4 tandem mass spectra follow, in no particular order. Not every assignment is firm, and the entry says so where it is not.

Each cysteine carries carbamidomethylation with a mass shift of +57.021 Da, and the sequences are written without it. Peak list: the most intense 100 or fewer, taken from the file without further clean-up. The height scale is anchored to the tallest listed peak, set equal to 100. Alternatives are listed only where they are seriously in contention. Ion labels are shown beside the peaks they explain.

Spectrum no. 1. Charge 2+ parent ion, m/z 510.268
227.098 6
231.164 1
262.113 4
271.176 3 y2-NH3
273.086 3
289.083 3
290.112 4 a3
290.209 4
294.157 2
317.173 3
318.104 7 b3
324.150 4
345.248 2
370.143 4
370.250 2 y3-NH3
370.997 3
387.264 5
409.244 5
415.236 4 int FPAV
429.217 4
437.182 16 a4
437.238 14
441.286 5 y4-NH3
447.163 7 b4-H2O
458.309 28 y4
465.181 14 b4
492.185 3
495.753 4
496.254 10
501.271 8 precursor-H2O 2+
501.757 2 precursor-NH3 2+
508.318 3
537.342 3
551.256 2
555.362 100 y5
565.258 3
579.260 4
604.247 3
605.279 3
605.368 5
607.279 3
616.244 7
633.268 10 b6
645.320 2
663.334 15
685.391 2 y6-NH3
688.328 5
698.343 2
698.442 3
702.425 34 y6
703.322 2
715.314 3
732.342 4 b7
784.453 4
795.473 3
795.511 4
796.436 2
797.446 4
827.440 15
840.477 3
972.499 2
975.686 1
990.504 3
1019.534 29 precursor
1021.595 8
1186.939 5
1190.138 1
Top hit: GYD[-18.0106]FPAVLR - probable, 85%
Theoretical neutral mass: 1018.5236 Da
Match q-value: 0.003
Measured neutral mass: 1018.521 Da

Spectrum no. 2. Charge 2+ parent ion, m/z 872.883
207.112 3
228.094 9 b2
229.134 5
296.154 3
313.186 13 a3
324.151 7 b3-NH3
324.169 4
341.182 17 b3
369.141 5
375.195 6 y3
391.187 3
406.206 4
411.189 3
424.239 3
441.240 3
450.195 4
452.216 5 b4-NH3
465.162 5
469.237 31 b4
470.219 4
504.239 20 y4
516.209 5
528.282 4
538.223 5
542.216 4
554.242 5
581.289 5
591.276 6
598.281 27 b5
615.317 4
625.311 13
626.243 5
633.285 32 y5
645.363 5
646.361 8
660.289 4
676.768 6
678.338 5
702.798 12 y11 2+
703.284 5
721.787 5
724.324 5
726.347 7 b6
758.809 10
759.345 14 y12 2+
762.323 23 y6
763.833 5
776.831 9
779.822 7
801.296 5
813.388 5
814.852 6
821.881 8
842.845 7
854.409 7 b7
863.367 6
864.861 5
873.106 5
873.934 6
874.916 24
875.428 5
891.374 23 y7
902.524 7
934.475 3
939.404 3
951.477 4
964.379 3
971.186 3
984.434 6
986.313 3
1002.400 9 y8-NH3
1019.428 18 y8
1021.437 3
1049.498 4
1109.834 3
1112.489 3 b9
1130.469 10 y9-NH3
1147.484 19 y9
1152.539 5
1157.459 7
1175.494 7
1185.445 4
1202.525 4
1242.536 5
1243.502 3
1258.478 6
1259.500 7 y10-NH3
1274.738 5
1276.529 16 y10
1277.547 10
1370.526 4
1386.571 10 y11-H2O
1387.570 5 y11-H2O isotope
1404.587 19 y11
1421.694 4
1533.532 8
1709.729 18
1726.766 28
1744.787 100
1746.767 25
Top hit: [+26.0157]-NSLQEQQEEEEEAR - probable, 90%
Theoretical neutral mass: 1743.7548 Da
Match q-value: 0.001
Measured neutral mass: 1743.751 Da

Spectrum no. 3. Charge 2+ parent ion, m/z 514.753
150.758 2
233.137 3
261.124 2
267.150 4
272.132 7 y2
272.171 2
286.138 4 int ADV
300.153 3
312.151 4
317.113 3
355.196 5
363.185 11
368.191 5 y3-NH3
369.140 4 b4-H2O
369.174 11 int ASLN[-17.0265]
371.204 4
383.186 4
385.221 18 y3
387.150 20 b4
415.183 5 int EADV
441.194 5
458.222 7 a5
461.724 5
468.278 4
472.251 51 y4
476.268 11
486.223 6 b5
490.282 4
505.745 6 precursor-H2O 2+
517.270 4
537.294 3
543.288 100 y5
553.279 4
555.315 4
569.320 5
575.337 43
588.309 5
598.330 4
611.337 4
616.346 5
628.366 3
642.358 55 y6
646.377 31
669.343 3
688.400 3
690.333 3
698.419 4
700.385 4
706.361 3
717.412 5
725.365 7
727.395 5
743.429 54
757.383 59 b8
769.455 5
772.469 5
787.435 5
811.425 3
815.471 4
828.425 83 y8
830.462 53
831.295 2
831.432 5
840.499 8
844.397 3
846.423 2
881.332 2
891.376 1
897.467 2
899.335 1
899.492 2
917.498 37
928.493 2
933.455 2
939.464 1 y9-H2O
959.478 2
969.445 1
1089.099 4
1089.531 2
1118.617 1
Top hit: AEADVASLN[-17.0265]R - likely, 70%
Measured neutral mass: 1027.491 Da

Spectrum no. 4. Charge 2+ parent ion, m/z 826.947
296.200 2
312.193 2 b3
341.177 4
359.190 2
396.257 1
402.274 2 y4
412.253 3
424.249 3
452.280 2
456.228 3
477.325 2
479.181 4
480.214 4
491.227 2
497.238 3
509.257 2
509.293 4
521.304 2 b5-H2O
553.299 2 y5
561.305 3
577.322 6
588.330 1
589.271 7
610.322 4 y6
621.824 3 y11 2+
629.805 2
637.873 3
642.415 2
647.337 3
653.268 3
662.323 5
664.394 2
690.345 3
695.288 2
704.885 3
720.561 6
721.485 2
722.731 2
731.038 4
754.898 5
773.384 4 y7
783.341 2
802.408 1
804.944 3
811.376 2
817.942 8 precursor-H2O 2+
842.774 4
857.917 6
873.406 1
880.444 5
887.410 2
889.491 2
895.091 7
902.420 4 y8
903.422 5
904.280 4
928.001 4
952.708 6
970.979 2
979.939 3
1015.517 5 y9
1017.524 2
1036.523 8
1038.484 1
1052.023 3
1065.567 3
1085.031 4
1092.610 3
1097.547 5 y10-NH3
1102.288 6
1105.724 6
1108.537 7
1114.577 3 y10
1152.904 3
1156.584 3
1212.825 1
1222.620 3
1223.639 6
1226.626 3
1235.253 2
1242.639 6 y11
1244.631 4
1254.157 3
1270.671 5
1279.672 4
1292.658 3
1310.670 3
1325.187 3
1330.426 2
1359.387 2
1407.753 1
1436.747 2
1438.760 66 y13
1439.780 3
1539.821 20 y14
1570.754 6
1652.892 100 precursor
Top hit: LTPVQVLEYGEAIAK plus a sodium ion in place of a proton (+21.982 Da), site not determined - probable, 90%
Measured neutral mass: 1651.879 Da

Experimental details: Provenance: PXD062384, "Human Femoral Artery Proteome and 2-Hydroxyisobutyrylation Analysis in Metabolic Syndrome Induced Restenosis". Source organism: Homo sapiens. The study examines how metabolic syndrome relates to restenosis after stenting in peripheral arterial disease, profiling the proteome and lysine 2-hydroxyisobutyrylation (Khib) in human femoral artery tissue. Whole-proteome and Khib-modified peptide analyses were performed on restenotic vessels from patients with and without metabolic syndrome. The peptides result from digestion with trypsin. Acquisition was done on timsTOF Pro. The peak lists were processed by MaxQuant, which moves fragments of known charge to their 1+ m/z.